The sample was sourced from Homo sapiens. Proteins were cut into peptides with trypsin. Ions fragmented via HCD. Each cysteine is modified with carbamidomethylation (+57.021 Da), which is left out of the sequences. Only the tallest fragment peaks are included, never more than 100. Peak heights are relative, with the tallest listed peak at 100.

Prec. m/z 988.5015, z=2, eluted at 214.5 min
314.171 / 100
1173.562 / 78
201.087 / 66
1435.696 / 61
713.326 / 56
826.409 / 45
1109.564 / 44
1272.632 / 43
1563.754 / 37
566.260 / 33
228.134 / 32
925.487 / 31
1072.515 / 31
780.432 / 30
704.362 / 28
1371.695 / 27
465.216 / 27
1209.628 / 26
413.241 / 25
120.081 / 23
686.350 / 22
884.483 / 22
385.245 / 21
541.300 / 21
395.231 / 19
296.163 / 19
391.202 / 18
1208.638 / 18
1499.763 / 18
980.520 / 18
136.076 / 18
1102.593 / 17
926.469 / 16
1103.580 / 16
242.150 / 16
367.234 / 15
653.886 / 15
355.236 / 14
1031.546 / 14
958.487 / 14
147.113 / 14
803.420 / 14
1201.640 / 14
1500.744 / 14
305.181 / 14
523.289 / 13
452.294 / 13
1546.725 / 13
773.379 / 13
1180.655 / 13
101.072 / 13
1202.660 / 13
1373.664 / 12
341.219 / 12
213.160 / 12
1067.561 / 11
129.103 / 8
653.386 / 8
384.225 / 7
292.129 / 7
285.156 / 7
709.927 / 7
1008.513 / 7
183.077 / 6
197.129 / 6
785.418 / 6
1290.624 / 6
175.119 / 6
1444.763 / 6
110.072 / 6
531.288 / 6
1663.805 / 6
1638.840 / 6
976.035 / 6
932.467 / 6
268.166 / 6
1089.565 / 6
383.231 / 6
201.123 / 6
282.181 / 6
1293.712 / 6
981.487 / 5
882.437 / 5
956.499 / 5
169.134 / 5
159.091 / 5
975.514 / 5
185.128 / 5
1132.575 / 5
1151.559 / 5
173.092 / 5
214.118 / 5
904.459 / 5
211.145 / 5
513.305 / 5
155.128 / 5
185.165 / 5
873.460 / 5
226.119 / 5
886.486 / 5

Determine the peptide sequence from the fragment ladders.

Precursor at m/z 988.5015 and 2+, hence neutral mass 1974.988 Da.

y-ion series, C-terminus onward, starting at 19.018 (water plus a proton):
y1 147.113: +128.095 = K
y3 305.181: +158.068 = possibly A + S, or G + T
y4 465.216: +160.035 = C(+57.02)
y5 566.260: +101.044 = T
y6 713.326: +147.066 = F
y7 826.409: +113.083 = L/I
y8 925.487: +99.078 = V
y9 1072.515: +147.028 = M(+15.99)
y10 1173.562: +101.047 = T
y11 1272.632: +99.070 = V
y12 1435.696: +163.064 = Y
y13 1563.754: +128.058 = Q
MH+ exceeds the last y ion by 412.24, corresponding to unidentified residues

b-ion ladder, read starting at the N-terminus, from a single proton (1.007):
b2 201.087: +200.080 = possibly A + E
b3 314.171: +113.084 = L/I
b4 413.241: +99.070 = V
b5 541.300: +128.059 = Q
b6 704.362: +163.062 = Y
b7 803.420: +99.058 = V

Reading, N- to C-terminus: [200.080]LVQYVTM[+15.9949]VLFTC[158.068]K (unresolved stretches are given as masses). L stands for leucine or isoleucine, which have the same mass.

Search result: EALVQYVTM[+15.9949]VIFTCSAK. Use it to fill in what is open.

Gap 200.080 -> EA (200.080)
Gap 158.068 -> SA (158.069)
Its calculated mass is 1974.979 Da, and the precursor gives 1974.988.

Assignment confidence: very high, 99%
Peak labels:
imm Q 101.072
imm F 120.081
y1-H2O 129.103
imm Y 136.076
y1 147.113
a2 173.092
b2-H2O 183.077
internal AL 185.128
internal LV-CO 185.165
b2 201.087
y2-NH3 201.123
internal LV 213.160
internal VQ 228.134
internal QY 292.129
b3-H2O 296.163
y3 305.181
b3 314.171
internal LVQ 341.219
a4 385.245
b4-H2O 395.231
b4 413.241
y4 465.216
a5 513.305
b5-H2O 523.289
b5 541.300
y5 566.260
b6-H2O 686.350
b6 704.362
y6 713.326
y13-H2O^2 773.379
b7-H2O 785.418
b7 803.420
y7 826.409
y8 925.487
precursor-CH4SO^2 956.499
y9-CH4SO 1008.513
y9 1072.515
y10-CH4SO 1109.564
b10-H2O 1132.575
y10 1173.562
y11-CH4SO 1208.638
y11 1272.632
y12-CH4SO 1371.695
y12 1435.696
y13-CH4SO 1499.763
y13-NH3 1546.725
y13 1563.754